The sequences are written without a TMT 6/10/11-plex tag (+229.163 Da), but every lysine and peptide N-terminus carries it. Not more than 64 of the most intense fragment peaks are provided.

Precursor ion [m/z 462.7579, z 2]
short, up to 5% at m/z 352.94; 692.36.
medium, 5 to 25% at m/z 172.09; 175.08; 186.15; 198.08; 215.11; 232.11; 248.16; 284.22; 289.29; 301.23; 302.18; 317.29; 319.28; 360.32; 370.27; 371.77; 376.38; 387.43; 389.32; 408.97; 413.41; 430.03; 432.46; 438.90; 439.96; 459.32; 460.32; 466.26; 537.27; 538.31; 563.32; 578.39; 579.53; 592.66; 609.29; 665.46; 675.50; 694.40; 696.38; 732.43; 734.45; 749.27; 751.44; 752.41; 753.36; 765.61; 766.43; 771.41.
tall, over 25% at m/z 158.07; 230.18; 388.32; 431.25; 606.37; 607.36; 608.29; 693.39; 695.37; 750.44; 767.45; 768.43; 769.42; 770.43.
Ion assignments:
b4: 606.37
b2: 388.32
b5: 693.39
b6: 750.44
y6: 608.29
a3: 431.25
y1-NH3: 158.07
b4 isotope: 607.36
y1: 175.08
b6 isotope: 751.44
b1: 317.29
y5: 537.27
a4: 578.39
b5 isotope: 694.40
y3-NH3: 302.18
y6 isotope: 609.29
y2-NH3: 215.11
b3: 459.32
b6-H2O: 732.43
a2: 360.32
y4: 466.26
a1: 289.29
b2 isotope: 389.32
b2-H2O: 370.27
y5 isotope: 538.31
y2: 232.11
y3: 319.28
y3-H2O: 301.23
First choice: SAAFSGR
Probability correct: 0.99
PTMs: only the fixed ones
Elemental formula: C37[13C]4H66N11[15N]O12
Monoisotopic mass: 923.5028 Da
Share of listed intensity explained: 49%
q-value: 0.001
Taxon: Homo sapiens

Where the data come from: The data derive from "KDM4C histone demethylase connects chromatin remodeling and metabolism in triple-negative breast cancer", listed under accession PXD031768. The material is from Homo sapiens. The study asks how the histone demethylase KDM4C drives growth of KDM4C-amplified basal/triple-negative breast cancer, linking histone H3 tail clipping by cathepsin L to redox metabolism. Digested with trypsin. Mass spectrometer: LTQ Orbitrap Velos. Fragmentation method: CID. MS2 resolution: low (0.5 m/z tolerance).